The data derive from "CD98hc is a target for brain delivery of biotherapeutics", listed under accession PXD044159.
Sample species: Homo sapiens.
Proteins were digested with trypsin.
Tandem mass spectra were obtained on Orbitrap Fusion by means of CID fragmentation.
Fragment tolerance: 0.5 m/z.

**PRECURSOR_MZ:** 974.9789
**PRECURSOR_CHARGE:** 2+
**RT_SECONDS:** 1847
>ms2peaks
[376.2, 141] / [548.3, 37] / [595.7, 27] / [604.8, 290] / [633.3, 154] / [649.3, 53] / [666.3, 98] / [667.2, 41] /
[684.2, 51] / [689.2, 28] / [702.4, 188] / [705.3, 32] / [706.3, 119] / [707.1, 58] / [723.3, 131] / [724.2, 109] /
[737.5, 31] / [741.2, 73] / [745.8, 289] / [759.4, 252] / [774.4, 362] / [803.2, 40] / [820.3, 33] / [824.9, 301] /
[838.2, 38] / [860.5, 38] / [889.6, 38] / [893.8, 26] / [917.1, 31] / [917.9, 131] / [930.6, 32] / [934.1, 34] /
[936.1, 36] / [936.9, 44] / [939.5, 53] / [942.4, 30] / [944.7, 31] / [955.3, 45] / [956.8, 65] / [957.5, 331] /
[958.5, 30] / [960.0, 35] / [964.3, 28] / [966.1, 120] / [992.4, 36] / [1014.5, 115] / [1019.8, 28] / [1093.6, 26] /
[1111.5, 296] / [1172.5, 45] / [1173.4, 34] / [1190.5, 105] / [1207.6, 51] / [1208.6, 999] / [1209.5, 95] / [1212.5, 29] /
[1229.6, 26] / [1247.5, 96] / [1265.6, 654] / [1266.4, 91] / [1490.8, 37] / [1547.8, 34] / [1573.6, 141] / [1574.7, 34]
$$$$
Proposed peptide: NGETGPQGPPGPTGPGGDK(+229.16), probability 99%
PTMs: a TMT 6/10/11-plex tag on K19
Formula: C79[13C]4H130N23[15N]O30
Theoretical neutral mass: 1947.9489 Da
Mass error: -2.9 ppm
Intensity explained: 84%
From protein: Collagen alpha-1(III) chain (COL3A1, P02461)
Residues: 611-629
Organism: Homo sapiens
Order not shown by the fragments: P6-Q7, P15-G16, G17-D18
Peak labels: y1 (376.2); y3 (548.3); y5 (702.4); y6 (759.4); y7 (860.5); y8 (957.5); y9 (1014.5); y10 (1111.5); y11 (1208.6); y11++ (604.8); y12 (1265.6); y12++ (633.3); y14 (1490.8); y14++ (745.8); y15 (1547.8); y15++ (774.4); y16++ (824.9); y17++ (889.6); y18++ (917.9); b7 (684.2); b8 (741.2); b9 (838.2); b11 (992.4); b13 (1190.5); b14 (1247.5); b18 (1573.6); y8-H2O (939.5); y10-H2O (1093.6); b7-H2O (666.3); b8-H2O (723.3); b9-H2O (820.3); b13-H2O (1172.5); b14-H2O (1229.6); p-H2O++ (966.1); y8 isotope (958.5); y11 isotope (1209.5); y12 isotope (1266.4); b18 isotope (1574.7)